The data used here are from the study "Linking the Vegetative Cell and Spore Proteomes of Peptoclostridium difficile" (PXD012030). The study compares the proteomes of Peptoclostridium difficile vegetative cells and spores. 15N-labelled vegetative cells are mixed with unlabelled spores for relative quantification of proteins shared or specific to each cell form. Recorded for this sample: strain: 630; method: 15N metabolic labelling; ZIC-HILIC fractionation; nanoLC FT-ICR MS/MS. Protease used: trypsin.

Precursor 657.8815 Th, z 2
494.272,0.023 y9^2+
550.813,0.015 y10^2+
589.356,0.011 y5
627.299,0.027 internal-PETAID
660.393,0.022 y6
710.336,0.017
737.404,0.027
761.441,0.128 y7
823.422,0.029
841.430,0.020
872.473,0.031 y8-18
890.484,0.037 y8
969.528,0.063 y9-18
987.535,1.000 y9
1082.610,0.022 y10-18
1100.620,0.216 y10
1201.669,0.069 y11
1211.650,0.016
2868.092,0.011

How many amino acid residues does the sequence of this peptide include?
The peptide has 12 residues.

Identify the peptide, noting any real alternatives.
#1 ITLPETAIDTLK | 95%

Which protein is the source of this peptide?
Uncharacterized protein (CD630_19430, Q187Q3), residues 3 to 14.

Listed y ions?
y5, y6, y7, y8, y9, y10 and y11.